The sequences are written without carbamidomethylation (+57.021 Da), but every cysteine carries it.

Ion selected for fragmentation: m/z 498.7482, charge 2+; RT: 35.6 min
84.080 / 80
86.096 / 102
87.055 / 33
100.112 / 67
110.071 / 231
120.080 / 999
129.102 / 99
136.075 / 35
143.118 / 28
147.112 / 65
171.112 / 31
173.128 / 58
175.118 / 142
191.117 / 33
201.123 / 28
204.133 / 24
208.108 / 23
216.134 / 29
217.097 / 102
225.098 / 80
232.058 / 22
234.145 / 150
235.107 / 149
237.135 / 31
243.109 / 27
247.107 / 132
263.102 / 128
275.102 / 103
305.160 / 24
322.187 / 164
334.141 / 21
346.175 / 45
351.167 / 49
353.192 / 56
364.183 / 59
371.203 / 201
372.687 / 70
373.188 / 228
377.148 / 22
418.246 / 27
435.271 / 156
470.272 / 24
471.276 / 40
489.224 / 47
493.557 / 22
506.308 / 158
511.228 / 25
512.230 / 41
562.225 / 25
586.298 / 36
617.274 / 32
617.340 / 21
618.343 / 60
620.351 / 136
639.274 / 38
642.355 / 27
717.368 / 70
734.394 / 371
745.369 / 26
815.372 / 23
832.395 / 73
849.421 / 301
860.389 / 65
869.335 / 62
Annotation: imm L/I = 86.096 | imm N = 87.055 | imm F = 120.080 | y1 = 175.118 | a2 = 235.107 | b2 = 263.102 | y2-NH3 = 305.160 | y2 = 322.187 | b3 = 377.148 | y3-NH3 = 418.246 | y3 = 435.271 | y4 = 506.308 | b5 = 562.225 | y5 = 620.351 | y6-NH3 = 717.368 | y6 = 734.394 | y7-NH3 = 832.395 | y7 = 849.421
Possible peptides:
* FDNNALFR 99%
Calculated mass: 995.4825 Da | Error: -0.6 ppm | Matched intensity: 52% | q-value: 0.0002 | Organism: Prevotella intermedia | Peptide ends: one end was not made by the enzyme | Order taken from the database: none

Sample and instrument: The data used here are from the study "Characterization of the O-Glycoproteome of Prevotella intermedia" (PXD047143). The origin of the sample is Prevotella intermedia ATCC 25611 = DSM 20706. Recorded for this sample: strain: ATCC 25611. Protease: trypsin. Instrument | Orbitrap Fusion Lumos.